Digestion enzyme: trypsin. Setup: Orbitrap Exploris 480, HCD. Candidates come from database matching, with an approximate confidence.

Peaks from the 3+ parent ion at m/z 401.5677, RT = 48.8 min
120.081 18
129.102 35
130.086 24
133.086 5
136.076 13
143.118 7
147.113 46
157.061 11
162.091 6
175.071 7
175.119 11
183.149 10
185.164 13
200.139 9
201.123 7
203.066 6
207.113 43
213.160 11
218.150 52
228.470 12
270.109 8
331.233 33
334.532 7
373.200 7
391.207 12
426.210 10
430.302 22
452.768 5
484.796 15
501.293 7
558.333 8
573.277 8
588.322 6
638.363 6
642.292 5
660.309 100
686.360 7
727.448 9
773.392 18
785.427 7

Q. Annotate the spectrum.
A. y1 = 147.113, y2 = 218.150, y3 = 331.233, y4 = 430.302, y9^2+ = 484.796, y10^2+ = 558.333, b3 = 391.207, b6 = 660.309, b7 = 773.392, y1-H2O = 129.102, y1-NH3 = 130.086, y2-H2O = 200.139, y2-NH3 = 201.123, b3-H2O = 373.200, b6-H2O = 642.292, a2 = 207.113, int IV-CO = 185.164, int IV = 213.160, int PGD = 270.109, int RPGD = 426.210, immonium F = 120.081

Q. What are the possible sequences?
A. SFRPGDIVLAK
Chance of being right: 0.99
Next best: none

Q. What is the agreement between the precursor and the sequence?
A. The error is -0.5 ppm, given a calculated m/z of 401.5679.

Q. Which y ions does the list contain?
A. y1, y2, y3, y4, y9 and y10.

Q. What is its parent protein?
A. Exosome complex component CSL4 (EXOSC1, Q9Y3B2), residues 121 to 131.

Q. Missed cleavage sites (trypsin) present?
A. No site was missed.